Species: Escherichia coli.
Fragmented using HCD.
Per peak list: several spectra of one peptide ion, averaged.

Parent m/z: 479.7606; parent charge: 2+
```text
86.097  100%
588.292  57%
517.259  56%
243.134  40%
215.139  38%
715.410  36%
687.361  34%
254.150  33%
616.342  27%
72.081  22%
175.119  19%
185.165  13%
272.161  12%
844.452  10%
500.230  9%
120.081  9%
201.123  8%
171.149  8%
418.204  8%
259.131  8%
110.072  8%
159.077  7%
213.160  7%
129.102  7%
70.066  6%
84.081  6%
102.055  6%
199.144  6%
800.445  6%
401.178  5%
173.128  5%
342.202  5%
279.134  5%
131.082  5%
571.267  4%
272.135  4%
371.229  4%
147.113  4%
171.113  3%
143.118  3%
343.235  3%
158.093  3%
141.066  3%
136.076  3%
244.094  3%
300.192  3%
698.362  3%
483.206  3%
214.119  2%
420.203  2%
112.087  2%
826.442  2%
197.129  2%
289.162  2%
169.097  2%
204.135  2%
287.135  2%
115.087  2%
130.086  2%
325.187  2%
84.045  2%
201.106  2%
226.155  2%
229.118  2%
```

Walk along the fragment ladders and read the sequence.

The precursor appears at m/z 479.7606 with charge 2+; its neutral mass is 957.507 Da.

The y ladder begins at 19.018 (water plus a proton) and is read from the C-terminus:
y1 175.119: +156.101 = R
y2 289.162: +114.043 = N
y3 420.203: +131.041 = M
y4 517.259: +97.056 = P
y5 588.292: +71.033 = A
y6 687.361: +99.069 = V
y7 800.445: +113.084 = L/I
Intact peptide (MH+) less the final y ion: 158.07 = a gap that fits A + S, or G + T (order open)

b ions, from the N-terminus, starting at a proton (1.007):
b2 159.077: +158.070 = a gap that fits A + S, or G + T (order open)
b3 272.161: +113.084 = L/I
b4 371.229: +99.068 = V

That gives (158.070 Da)LVAPMNR; these steps do not settle the rest. Each L may be isoleucine.

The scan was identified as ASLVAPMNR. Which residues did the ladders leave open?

158.070 Da is AS, whose residues add up to 158.069.
Its calculated mass is 957.507 Da, and the precursor gives 957.507.

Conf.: confident, 99%
What each peak is: imm P (70.066); imm V (72.081); imm L/I (86.097); imm R-NH3 (112.087); a2 (131.082); b2-H2O (141.066); internal VA-CO (143.118); y1-NH3 (158.093); b2 (159.077); internal AP (169.097); internal VA (171.113); internal SL-CO (173.128); y1 (175.119); internal LV-CO (185.165); internal SL (201.123); internal LV (213.160); b3-H2O (254.150); y4^2 (259.131); y2-NH3 (272.135); b3 (272.161); y2 (289.162); internal SLV (300.192); a4 (343.235); b4 (371.229); y3 (420.203); y4-NH3 (500.230); y4 (517.259); y5-NH3 (571.267); y5 (588.292); y6 (687.361); y7 (800.445)